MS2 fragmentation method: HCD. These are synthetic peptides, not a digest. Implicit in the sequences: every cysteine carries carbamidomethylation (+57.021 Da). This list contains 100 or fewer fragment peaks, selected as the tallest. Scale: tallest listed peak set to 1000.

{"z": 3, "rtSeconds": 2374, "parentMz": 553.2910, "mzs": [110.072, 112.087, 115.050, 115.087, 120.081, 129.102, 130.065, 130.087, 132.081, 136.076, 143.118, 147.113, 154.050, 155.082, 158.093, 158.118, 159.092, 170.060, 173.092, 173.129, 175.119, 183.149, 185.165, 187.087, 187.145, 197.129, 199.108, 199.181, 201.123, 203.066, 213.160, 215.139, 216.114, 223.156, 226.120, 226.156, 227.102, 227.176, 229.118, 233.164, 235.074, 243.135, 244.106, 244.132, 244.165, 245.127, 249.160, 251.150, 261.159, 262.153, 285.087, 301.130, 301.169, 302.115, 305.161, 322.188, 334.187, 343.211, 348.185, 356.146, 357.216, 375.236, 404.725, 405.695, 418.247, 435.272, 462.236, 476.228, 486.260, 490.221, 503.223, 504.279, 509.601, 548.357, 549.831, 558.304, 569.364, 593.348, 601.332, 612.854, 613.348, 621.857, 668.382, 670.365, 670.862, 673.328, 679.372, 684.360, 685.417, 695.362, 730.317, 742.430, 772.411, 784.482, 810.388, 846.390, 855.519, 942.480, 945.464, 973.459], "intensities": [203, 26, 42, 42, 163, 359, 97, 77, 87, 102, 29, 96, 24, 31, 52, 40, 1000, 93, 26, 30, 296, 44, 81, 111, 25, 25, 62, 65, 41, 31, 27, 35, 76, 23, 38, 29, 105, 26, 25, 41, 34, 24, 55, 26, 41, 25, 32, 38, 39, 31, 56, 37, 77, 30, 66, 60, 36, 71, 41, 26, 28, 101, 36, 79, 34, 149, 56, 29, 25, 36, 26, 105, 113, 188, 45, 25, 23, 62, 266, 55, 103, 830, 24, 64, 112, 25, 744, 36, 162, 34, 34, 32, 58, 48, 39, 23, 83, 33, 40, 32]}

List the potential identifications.
GGWDGSSRAVHLLFR
How sure: 0.99

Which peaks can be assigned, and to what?
175.119  y1
322.188  y2
435.272  y3
548.357  y4
685.417  y5
343.211  y5++
784.482  y6
855.519  y7
549.831  y9++
593.348  y10++
621.857  y11++
679.372  y12++
772.411  y13++
115.050  b2
301.130  b3
973.459  b10
158.093  y1-NH3
305.161  y2-NH3
418.247  y3-NH3
668.382  y5-NH3
612.854  y11-H2O++
613.348  y11-NH3++
670.365  y12-H2O++
670.862  y12-NH3++
199.181  internal LL-CO
216.114  internal GW-CO
223.156  internal HL-CO
227.176  internal LL
233.164  internal LF-CO
244.106  internal GW
251.150  internal HL
261.159  internal LF
302.115  internal WD
110.072  H immonium
112.087  R-NH3 immonium
120.081  F immonium
159.092  W immonium

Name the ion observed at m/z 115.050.
The m/z 115.050 peak is b2, meaning the first 2 residues (GG), charge 1+.

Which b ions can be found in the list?
b2, b3 and b10.

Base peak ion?
m/z 159.092 is assigned as W immonium, that is, the immonium ion of tryptophan.

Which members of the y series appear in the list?
y1, y2, y3, y4, y5, y6, y7, y9, y10, y11, y12 and y13.